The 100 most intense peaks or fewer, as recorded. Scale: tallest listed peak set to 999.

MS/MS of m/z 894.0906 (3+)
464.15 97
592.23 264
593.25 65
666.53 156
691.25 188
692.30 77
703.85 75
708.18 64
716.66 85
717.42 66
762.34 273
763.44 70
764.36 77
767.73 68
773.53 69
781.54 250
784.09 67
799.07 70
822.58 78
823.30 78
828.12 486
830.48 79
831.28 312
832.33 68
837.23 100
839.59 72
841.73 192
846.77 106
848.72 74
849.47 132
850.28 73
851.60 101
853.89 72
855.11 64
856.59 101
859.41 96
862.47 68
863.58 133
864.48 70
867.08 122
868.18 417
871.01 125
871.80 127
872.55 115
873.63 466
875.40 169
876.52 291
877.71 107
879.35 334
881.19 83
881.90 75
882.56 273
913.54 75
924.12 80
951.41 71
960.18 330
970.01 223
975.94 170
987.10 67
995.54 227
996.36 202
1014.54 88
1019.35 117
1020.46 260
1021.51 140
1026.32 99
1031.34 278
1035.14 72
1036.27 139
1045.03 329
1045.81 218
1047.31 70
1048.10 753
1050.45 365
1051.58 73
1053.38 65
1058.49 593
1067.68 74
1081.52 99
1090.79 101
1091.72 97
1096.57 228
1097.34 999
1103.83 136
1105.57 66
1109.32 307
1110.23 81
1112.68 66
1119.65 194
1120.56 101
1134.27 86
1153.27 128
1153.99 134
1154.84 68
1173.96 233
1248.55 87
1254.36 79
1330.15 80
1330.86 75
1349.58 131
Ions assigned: 464.15 y3 +EC[+57.0215]R, 592.23 y4 +Q, 691.25 y5 +V, 1020.46 y8 +EEA, 1119.65 y9 +V, 1248.55 y10 +E, 1349.58 y11 +T, 1081.52 y18^2, 875.40 b7, 781.54 b13^2, 831.28 b14^2 +V, 995.54 b17^2 +EEA, 1045.03 b18^2 +V, 1109.32 b19^2 +Q, 666.53 b11^2 or y11-H2O^2, 762.34 y6 or b6, 960.18 y16^2 or b16^2, 593.25 y4 13C, 692.30 y5 13C, 1021.51 y8 13C, 1120.56 y9 13C
Best hit: KKM[+15.9949]DAD[+57.0215]LSQLQTEVEEAVQEC[+57.0215]R [0.20]; or [+57.0215]-KKM[+15.9949]DADLSQLQTEVEEAVQEC[+57.0215]R [0.15]; or KK[+57.0215]M[+15.9949]DADLSQLQTEVEEAVQEC[+57.0215]R [0.10]; or K[+57.0215]KM[+15.9949]DADLSQLQTEVEEAVQEC[+57.0215]R [0.10]; or another sequence or form [0.45]

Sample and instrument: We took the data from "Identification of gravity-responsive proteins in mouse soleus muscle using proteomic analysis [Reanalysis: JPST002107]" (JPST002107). The sample comes from Mus musculus. Experimental condition: strain: C57BL/6J; material: soleus muscle; treatment: hindlimb unloading. Proteins were cut into peptides with trypsin. Which instrument? LTQ Orbitrap Elite. MS2 resolution: low (0.5 m/z tolerance).